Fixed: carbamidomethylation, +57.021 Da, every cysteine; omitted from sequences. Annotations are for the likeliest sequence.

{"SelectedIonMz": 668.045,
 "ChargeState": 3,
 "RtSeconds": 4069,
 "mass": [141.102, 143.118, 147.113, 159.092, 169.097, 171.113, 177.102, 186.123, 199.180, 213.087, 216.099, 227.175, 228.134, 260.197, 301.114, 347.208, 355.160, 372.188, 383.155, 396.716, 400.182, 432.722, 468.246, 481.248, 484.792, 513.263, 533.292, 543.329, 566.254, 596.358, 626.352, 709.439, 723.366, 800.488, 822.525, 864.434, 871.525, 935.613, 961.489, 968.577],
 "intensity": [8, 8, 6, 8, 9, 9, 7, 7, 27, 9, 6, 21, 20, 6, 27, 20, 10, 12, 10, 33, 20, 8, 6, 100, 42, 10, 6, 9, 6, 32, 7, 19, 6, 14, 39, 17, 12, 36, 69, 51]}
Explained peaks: 147.113 = y1 +K; 260.197 = y2 +L; 800.488 = y7; 871.525 = y8 +A; 968.577 = y9 +P; 484.792 = y9++; 227.175 = b2 +II; 723.366 = b8; 199.180 = a2; 355.160 = PAAD internal
Candidates, best first:
#1 IIAEAAN(-17.03)GPLTPAADQILLK | 35%
Precursor neutral mass: 2001.113 Da

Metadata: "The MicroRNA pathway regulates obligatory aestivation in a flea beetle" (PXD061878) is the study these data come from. The sample comes from Psylliodes chrysocephalus. The sample: material: whole body, adult females (pool of 4). Enzymatic digestion was performed using trypsin. Fragment spectra were generated by HCD and measured on Q Exactive.